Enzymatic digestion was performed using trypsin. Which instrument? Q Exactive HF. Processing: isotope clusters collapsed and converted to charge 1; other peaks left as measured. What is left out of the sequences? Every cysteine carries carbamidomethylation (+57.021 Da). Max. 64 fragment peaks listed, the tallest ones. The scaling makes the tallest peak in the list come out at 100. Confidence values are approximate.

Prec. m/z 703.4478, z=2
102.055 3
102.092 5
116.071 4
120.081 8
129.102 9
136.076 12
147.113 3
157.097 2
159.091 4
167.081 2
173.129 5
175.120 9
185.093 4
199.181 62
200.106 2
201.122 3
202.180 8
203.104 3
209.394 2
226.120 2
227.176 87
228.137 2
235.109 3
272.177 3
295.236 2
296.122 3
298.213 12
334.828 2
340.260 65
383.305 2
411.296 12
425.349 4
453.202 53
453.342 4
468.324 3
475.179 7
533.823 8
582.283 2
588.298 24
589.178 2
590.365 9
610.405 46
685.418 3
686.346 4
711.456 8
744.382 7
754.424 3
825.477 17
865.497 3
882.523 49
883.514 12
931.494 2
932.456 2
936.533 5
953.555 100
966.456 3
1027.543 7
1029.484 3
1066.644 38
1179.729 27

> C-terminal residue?
It is lysine (K).

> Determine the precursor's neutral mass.
Take the m/z, subtract 1.00728, multiply what remains by 2, and you get 1404.881 Da.

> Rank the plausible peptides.
1. LILIAGNTPPLRK, high, 99%

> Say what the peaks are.
129.102 (y(1)-H2O), 147.113 (y(1)), 199.181 (a(2)), 227.176 (b(2)), 298.213 (internal LIA), 340.260 (b(3)), 411.296 (internal ILIA), 425.349 (a(4)), 453.342 (b(4)), 533.823 (y(10)²⁺), 590.365 (y(11)²⁺), 610.405 (y(5)), 711.456 (y(6)), 865.497 (y(8)-NH3), 882.523 (y(8)), 936.533 (y(9)-NH3), 953.555 (y(9)), 1066.644 (y(10)), 1179.729 (y(11))

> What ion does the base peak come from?
m/z 953.555 is assigned as y(9), that is, the last 9 residues (AGNTPPLRK), charge 1+.